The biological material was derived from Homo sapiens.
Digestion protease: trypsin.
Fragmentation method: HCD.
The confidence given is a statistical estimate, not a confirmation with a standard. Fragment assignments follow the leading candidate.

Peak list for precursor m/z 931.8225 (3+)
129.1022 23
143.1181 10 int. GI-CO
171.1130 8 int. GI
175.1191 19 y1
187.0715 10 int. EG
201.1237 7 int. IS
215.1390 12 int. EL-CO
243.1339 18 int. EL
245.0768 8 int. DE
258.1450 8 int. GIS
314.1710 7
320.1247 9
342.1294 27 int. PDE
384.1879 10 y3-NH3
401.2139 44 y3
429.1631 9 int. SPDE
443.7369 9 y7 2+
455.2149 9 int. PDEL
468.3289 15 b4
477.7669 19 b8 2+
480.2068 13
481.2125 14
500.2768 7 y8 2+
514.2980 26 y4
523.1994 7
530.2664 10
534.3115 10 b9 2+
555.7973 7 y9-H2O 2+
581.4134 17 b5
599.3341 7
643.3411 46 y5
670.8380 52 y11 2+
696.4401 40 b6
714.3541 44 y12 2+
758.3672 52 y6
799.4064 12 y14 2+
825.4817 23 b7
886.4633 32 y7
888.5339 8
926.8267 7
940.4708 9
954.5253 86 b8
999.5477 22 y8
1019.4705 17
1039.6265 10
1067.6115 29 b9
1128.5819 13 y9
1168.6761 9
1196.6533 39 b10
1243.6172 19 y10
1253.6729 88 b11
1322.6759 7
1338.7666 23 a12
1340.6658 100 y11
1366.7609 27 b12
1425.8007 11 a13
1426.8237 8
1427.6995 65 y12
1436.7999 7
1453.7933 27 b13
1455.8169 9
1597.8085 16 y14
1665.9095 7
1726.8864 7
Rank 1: RLVVLDEELEGISPDELKDELPER
Confidence in the match: 99%
Modifications: none
Precursor mass error: +0.5 ppm
Bond coverage: 19 of 23
From protein: Glia maturation factor beta (GMFB, P60983)
Position in protein: 41-64